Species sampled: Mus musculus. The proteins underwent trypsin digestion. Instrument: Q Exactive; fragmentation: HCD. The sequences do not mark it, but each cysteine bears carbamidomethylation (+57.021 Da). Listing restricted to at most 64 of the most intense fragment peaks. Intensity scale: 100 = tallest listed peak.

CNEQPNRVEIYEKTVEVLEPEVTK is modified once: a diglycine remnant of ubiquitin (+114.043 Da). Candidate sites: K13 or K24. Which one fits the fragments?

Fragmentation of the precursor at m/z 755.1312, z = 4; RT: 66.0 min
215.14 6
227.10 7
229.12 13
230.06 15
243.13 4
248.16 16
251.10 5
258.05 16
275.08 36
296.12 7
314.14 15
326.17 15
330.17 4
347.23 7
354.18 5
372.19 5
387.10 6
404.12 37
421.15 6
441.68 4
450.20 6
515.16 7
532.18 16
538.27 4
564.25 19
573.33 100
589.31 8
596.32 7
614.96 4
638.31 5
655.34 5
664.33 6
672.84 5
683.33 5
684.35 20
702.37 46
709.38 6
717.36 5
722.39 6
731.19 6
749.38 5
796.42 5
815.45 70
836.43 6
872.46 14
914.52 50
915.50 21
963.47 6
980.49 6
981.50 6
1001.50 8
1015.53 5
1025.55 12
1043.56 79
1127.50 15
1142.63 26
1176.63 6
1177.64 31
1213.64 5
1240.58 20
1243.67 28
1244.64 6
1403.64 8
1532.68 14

The site that agrees with y5 at 573.33, y7 at 815.45 and y9 at 1043.56 is K13 and not K24. The site is K13: CNEQPNRVEIYEK(+114.04)TVEVLEPEVTK.

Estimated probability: 99%
Marked peaks:
ion	m/z
y2	248.16
y3	347.23
y5	573.33
y6	702.37
y7	815.45
y8	914.52
y9	1043.56
y10	1142.63
y11	1243.67
b2	275.08
b3	404.12
b4	532.18
b7(2+)	450.20
b9	1127.50
b9(2+)	564.25
b10	1240.58
b11	1403.64
b12	1532.68
y6-H2O	684.35
y9-H2O	1025.55
b2-NH3	258.05
b3-NH3	387.10
b4-NH3	515.16
b7-NH3(2+)	441.68
EI-CO internal	215.14
EP internal	227.10
VE internal	229.12
EI internal	243.13
PEV internal	326.17
TVE internal	330.17
EK(+114.04)-H2O internal	354.18
EK(+114.04) internal	372.19
PNRVE internal	596.32